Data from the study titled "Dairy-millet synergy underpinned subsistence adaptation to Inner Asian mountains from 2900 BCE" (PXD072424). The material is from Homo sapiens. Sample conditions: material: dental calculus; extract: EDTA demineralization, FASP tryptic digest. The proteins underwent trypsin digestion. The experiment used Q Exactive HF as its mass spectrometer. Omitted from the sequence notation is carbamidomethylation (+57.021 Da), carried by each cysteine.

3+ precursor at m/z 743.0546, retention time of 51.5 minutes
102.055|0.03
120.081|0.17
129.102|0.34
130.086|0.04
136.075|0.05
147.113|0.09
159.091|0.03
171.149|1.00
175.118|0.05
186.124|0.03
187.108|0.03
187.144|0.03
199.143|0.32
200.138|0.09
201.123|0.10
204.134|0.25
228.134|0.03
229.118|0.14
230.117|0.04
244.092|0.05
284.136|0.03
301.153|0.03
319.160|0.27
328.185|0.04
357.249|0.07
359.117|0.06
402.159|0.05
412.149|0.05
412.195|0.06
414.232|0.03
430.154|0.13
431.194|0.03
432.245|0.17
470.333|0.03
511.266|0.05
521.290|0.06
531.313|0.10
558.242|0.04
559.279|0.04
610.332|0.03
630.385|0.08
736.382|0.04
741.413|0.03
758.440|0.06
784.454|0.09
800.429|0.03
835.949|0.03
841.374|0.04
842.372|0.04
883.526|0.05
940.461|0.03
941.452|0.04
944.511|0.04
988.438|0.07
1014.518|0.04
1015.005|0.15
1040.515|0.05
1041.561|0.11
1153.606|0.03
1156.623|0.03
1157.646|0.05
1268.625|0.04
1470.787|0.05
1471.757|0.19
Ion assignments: 102.055 [E immonium], 120.081 [F immonium], 129.102 [y1-18], 130.086 [y1-17], 147.113 [y1], 159.091 [W immonium], 171.149 [a2], 186.124 [y2-18], 187.108 [y2-17], 199.143 [b2], 200.138 [int AK], 201.123 [int LN[Deamidated]-28], 204.134 [y2], 228.134 [int QV], 229.118 [int LN[Deamidated]], 244.092 [int GGE], 284.136 [int PW], 301.153 [y3-18], 319.160 [y3], 328.185 [int VLN[Deamidated]], 359.117 [int GGED], 412.195 [int PWQ], 414.232 [y4-18], 431.194 [int PGQ[Deamidated]F], 432.245 [y4], 511.266 [int PWQV], 521.290 [y9^2+], 531.313 [y5], 610.332 [int PWQVV], 630.385 [y6], 736.382 [y13^2+], 741.413 [y7-17], 758.440 [y7], 800.429 [y14^2+], 835.949 [y15^2+], 944.511 [y8], 1015.005 [y19^2+], 1471.757 [y13]
Proposed peptides:
* VVGGEDAKPGQ[Deamidated]FPWQVVLN[Deamidated]GK (95%)
PTMs: deamidation on Q11 and deamidation on N19
Molecular formula: C102H155N25O31
Calculated monoisotopic mass: 2226.1321 Da
Matched intensity: 77%
Source protein: Coagulation factor IX (F9, P00740)
Organism: Homo sapiens
Measured neutral mass: 2226.142 Da
Stretches of unproven order: G3-D6, P9-F12